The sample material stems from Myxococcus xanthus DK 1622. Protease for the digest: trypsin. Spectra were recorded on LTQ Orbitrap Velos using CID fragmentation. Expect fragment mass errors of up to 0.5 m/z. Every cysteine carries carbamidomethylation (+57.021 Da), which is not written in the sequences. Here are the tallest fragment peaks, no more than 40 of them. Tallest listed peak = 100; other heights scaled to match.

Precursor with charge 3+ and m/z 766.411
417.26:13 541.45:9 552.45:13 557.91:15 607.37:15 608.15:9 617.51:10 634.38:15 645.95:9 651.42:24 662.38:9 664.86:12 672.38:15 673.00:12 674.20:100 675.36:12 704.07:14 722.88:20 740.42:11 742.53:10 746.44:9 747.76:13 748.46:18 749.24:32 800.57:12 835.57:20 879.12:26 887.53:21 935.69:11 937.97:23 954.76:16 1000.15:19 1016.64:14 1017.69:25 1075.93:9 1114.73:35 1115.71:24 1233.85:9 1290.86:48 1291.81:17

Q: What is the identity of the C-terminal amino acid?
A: Glutamate, i.e. E.

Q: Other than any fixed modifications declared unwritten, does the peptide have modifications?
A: None.

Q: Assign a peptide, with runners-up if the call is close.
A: VAQELAQLTGHPFVTAPNKFE (prob. 90%)

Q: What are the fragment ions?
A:
541.45: b5
634.38: y5
672.38: y12++
722.88: y13++
740.42: b7
746.44: b14++
879.12: y16++
887.53: y8-H2O
935.69: y17++
937.97: b18++
1000.15: y18++
1075.93: b20++

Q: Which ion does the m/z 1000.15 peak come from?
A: At m/z 1000.15: y18++, corresponding to the last 18 residues (ELAQLTGHPFVTAPNKFE), charge 2+.

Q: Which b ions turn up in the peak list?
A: b5, b7, b14, b18 and b20.

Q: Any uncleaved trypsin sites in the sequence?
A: It contains 1, located after K19.